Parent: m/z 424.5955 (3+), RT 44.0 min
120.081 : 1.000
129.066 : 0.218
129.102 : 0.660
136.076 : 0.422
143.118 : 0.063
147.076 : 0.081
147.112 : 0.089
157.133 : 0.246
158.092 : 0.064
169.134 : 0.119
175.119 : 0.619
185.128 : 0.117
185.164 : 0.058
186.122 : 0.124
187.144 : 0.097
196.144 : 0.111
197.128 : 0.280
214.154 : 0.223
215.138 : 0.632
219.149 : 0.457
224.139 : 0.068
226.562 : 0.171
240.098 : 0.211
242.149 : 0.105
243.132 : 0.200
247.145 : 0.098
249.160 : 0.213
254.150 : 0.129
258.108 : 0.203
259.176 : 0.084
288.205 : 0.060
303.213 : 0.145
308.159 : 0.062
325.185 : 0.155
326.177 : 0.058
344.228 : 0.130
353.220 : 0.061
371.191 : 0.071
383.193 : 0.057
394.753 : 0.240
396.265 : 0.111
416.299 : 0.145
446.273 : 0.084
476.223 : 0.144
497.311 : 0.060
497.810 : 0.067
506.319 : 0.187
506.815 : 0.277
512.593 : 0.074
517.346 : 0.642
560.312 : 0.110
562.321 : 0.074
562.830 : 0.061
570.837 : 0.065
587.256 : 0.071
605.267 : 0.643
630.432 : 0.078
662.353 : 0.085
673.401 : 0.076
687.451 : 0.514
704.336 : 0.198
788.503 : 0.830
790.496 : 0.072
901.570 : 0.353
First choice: IEQLTGITIKR
Conf.: 0.99
Chemical formula: C56H102N16O17; Calculated mass: 1270.7609 Da; Precursor mass error: +3.0 ppm; Matched intensity: 37%; Precursor neutral mass: 1270.765 Da
Peak annotations: y1 at 175.119, y2 at 303.213, y3 at 416.299, y4 at 517.346, y4 2+ at 259.176, y5 at 630.432, y6 at 687.451, y6 2+ at 344.228, y7 at 788.503, y7 2+ at 394.753, b2 at 243.132, b3 at 371.191, y1-NH3 at 158.092, y9-H2O 2+ at 506.319, y9-NH3 2+ at 506.815, y10-H2O 2+ at 570.837, a2 at 215.138

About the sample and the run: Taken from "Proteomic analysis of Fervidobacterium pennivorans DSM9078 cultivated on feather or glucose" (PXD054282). organism=Fervidobacterium pennivorans DSM 9078. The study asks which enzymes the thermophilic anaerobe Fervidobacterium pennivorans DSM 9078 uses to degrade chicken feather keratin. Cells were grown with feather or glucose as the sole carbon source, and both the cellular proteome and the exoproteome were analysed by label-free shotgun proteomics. Sample details: strain: DSM 9078; genome: CP003260. The digesting enzyme was trypsin. Instrument: Orbitrap Exploris 480.